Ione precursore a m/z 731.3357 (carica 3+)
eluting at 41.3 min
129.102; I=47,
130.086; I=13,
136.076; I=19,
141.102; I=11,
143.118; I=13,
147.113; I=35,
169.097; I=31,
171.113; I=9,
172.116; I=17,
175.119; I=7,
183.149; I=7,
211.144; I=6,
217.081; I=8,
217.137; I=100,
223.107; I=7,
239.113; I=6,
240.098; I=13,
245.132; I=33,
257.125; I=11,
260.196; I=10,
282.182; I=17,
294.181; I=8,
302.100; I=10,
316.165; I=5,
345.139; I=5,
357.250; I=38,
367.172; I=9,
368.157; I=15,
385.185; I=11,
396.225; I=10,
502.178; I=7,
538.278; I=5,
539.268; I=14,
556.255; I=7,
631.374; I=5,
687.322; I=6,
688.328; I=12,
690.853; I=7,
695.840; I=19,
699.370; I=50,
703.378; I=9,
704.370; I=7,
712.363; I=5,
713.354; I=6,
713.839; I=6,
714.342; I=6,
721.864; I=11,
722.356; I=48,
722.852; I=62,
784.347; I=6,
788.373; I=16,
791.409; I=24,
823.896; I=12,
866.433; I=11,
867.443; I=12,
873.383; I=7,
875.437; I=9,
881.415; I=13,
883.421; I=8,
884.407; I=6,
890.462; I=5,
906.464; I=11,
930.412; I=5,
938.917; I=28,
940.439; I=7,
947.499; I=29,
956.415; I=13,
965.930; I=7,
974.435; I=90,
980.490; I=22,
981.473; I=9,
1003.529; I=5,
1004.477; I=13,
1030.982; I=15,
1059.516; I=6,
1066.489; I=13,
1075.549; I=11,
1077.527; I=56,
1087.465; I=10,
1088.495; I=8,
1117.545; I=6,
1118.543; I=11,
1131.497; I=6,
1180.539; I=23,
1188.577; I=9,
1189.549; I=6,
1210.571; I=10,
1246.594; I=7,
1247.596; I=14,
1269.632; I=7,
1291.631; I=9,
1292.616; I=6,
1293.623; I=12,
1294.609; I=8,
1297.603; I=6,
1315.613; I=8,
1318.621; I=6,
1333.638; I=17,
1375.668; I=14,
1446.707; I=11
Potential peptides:
- MLADDAEAGAEDEKEVEELK (confidence 0.99)
Molecular formula: C90H146N22O39S; Calculated mass: 2190.9838 Da; Precursor error: +0.7 ppm; Intensity explained: 34%; Protein's organism: Mus musculus; Measured neutral mass: 2190.985 Da
Identified fragments: y1 (147.113), y2 (260.196), y8 (1003.529), y9 (1118.543), y10 (1247.596), y11 (1318.621), y12 (1375.668), y12(2+) (688.328), y13 (1446.707), y14(2+) (788.373), y15(2+) (823.896), y16(2+) (881.415), y17(2+) (938.917), y18(2+) (974.435), y19(2+) (1030.982), b2 (245.132), b3 (316.165), y1-H2O (129.102), y1-NH3 (130.086), y17-NH3(2+) (930.412), y18-NH3(2+) (965.930), a2 (217.137), ADD internal (302.100)
Looks chimeric with: AVSEQGVC[Carbamidomethyl]TLEIR, charge 2, m/z 731.37; its peaks: b2 (171.113), y1 (175.119), y5 (631.374), y6 (791.409), y8 (947.499), y9 (1075.549), y11 (1291.631)

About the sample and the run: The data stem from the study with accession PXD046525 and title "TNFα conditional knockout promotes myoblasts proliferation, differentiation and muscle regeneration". Sample organism: Mus musculus. Sample details: material: primary myoblasts; genotype: floxed control (Tnf flox); time: 2 days differentiation; extract: nuclear protein fraction. The peptides come from proteins digested with trypsin. Instrument and fragmentation method: Orbitrap Exploris 480, HCD.